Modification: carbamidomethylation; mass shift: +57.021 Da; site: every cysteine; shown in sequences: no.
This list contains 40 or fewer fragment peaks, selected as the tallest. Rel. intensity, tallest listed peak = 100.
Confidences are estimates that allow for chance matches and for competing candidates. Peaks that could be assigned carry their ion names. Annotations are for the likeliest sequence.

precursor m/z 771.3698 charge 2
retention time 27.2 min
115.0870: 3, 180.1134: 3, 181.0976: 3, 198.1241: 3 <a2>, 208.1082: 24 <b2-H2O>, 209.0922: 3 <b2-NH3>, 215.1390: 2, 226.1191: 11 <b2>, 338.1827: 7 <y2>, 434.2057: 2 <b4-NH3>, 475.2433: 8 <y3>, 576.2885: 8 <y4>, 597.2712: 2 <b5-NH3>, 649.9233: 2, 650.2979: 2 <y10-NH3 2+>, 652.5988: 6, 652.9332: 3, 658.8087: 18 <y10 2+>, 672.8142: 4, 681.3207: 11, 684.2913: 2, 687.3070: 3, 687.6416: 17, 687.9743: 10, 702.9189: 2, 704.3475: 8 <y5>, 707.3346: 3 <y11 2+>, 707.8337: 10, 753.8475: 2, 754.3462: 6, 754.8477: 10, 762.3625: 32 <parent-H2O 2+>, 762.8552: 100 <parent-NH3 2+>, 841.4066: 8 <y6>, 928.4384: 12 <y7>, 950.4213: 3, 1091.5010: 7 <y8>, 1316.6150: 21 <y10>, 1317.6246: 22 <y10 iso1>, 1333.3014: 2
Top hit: QPPQYSHQTHRY (0.99)
Modifications: none; Mass error: +5.1 ppm; Bond coverage: 9 of 11; Protein: Cyclin-dependent kinase 8 (CDK8, P49336)

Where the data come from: The origin of the sample is Homo sapiens. Ions fragmented via HCD.